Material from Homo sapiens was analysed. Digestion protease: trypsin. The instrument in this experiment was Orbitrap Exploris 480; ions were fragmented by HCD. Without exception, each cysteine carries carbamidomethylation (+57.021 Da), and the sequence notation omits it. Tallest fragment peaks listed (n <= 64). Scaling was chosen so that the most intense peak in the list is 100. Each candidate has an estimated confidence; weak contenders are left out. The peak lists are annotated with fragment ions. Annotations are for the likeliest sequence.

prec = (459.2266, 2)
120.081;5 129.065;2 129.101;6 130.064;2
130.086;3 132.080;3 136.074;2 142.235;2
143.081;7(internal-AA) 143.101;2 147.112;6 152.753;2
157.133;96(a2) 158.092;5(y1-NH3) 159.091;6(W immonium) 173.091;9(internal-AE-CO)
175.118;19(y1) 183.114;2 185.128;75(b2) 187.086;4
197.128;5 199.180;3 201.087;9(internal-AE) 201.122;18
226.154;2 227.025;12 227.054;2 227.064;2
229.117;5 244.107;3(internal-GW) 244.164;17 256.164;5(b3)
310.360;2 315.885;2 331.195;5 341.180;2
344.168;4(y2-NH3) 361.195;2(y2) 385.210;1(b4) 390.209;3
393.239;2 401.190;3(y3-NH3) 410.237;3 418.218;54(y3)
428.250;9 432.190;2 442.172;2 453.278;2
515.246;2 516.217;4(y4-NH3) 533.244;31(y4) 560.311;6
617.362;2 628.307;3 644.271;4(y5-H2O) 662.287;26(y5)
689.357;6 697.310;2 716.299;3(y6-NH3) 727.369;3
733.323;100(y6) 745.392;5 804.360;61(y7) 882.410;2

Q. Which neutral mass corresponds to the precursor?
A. 916.439 Da, the result of (m/z minus 1.00728) times 2.

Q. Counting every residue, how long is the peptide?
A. 8 residues.

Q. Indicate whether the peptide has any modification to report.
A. No, nothing to report.

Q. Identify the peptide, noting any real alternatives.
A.
1. LAAEDGWR	99%